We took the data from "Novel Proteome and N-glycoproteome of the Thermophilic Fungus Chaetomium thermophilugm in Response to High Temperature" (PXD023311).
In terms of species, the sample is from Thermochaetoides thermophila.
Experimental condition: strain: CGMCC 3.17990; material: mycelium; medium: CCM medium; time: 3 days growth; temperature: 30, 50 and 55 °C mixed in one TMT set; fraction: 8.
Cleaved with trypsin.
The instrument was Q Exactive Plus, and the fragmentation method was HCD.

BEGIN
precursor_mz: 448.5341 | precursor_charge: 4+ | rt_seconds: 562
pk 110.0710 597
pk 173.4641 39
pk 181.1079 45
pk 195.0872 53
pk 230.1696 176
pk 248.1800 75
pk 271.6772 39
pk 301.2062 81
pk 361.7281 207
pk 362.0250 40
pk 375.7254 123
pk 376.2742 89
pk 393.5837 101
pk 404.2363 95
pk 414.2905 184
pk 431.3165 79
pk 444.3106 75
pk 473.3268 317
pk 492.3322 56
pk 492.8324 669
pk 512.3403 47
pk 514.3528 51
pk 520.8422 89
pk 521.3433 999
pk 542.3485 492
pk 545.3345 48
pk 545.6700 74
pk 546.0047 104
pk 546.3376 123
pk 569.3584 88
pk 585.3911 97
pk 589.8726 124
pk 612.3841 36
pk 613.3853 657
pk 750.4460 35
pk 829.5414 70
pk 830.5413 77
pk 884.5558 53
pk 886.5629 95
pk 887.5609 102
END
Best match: (tmt)-AIQAHGPGK(tmt)PK(tmt)
Estimated confidence: 0.99
PTMs: a TMT 6/10/11-plex tag on the N-terminus, a TMT 6/10/11-plex tag on K9 and a TMT 6/10/11-plex tag on K11
Formula: C73[13C]12H142N19[15N]3O19
From protein: Peroxisomal membrane protein PEX16 (CTHT_0011200, G0S0T8)
Species: Chaetomium thermophilum
Observed mass: 1790.107 Da
Order not fixed by the main ion series: G8-K9
Explained peaks: immonium H (110.07), internal HG (195.09), tag ion (230.17), b1 (301.21), b5++ (375.73), y1 (376.27), y7+++ (393.58), b6++ (404.24), b2 (414.29), y4++ (444.31), y2 (473.33), y5++ (492.83), internal PGK(tmt) (512.34), a3 (514.35), y6++ (521.34), b3 (542.35), internal GPGK(tmt) (569.36), a4 (585.39), y7++ (589.87), b4 (613.39), b5 (750.45)